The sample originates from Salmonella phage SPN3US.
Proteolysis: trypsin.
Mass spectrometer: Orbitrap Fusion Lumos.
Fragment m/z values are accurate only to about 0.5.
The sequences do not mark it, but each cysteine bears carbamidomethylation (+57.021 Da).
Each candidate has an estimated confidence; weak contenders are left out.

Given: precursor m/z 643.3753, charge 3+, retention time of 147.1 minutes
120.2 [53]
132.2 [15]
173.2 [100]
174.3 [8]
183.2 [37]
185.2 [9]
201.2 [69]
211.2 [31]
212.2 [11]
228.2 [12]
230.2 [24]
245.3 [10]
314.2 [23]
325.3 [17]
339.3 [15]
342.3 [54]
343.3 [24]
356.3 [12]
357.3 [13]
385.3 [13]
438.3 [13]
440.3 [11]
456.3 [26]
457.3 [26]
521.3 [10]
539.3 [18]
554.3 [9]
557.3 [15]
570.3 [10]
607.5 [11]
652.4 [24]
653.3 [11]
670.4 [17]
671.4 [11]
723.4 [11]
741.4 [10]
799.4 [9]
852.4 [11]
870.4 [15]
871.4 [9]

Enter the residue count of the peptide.
Residue count: 18.

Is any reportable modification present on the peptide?
None.

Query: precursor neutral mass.
Mass (neutral) 1927.104 Da, computed as (m/z − 1.00728) × 3.

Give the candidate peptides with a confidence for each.
TVLAATLAEFLTQLNPLL (high, 99%)

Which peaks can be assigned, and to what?
120.2 = Imm-F, 132.2 = y1, 173.2 = a2, 183.2 = b2-H2O, 201.2 = b2, 245.3 = y2, 314.2 = b3, 342.3 = y3, 357.3 = a4, 385.3 = b4, 438.3 = b5-H2O or y4-H2O, 456.3 = y4 or b5, 539.3 = b6-H2O, 557.3 = b6, 607.5 = b12-H2O++, 652.4 = b7-H2O, 653.3 = b7-H2O isotope, 670.4 = b7, 723.4 = b8-H2O, 741.4 = b8, 870.4 = b9, 871.4 = b9 isotope

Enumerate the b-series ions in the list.
b2, b3, b4, b6, b7, b8 and b9.

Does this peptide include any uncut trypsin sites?
None present.

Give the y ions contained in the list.
y1, y2 and y3.

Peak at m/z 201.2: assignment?
Ion: b2. m/z: 201.2. Corresponds to the first 2 residues (TV), charge 1+.